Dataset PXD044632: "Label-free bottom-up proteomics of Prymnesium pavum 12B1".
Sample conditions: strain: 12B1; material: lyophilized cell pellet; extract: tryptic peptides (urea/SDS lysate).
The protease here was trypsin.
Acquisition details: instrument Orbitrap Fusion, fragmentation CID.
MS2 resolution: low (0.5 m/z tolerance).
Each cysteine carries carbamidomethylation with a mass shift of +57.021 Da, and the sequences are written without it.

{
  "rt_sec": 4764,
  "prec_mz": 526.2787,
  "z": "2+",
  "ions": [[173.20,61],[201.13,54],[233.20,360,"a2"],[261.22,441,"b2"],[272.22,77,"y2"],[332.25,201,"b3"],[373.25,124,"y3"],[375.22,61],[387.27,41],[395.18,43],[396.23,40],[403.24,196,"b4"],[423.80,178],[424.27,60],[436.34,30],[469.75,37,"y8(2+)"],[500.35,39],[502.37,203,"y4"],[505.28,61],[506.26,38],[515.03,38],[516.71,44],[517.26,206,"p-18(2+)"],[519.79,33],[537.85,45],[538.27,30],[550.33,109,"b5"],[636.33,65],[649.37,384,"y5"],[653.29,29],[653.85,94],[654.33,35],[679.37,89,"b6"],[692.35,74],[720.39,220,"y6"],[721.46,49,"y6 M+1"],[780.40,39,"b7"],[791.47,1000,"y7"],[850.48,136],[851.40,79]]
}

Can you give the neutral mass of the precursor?
1050.543 Da, the result of (m/z minus 1.00728) times 2.

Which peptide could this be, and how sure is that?
LFAAFETPR (99%)

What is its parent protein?
Protein kinase domain-containing protein (AB1Y20_010448, A0AB34INQ3), residues 155 to 163.

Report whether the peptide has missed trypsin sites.
Count: 0.

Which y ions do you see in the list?
y2, y3, y4, y5, y6, y7 and y8.